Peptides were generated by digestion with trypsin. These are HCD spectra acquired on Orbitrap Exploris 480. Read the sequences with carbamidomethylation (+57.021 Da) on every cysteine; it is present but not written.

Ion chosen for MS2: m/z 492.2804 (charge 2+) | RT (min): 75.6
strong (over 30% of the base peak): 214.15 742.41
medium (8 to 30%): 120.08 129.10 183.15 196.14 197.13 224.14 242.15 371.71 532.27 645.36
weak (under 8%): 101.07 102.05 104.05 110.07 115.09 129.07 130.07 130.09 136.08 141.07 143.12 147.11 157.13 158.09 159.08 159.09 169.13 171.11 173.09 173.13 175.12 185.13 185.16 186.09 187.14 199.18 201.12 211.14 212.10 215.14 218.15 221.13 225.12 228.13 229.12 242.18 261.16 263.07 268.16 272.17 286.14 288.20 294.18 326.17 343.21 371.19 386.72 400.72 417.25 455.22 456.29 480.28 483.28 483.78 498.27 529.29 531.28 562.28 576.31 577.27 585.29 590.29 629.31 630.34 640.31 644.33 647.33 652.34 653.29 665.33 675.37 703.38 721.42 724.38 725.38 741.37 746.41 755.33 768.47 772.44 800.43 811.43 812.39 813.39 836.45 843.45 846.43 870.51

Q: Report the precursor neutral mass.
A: 982.546 Da, found by subtracting 1.00728 from the m/z and multiplying the difference by 2.

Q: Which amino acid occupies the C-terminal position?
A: Arginine [R].

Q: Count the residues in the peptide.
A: Length: 8 residues.

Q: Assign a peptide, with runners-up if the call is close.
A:
#1 QIPLDELR (prob. 99%)

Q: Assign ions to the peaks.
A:
101.07 a1
102.05 imm E
158.09 y1-NH3
175.12 y1
183.15 int. IP-CO
201.12 int. LD-CO
211.14 int. IP
214.15 a2
224.14 b2-H2O
225.12 b2-NH3
229.12 int. LD
242.15 b2
288.20 y2
326.17 int. PLD
371.71 y6 2+
417.25 y3
455.22 int. PLDE
483.28 p-H2O 2+
532.27 y4
645.36 y5
725.38 y6-NH3
742.41 y6

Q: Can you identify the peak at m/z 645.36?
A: At m/z 645.36: y5, corresponding to the last 5 residues (LDELR), charge 1+.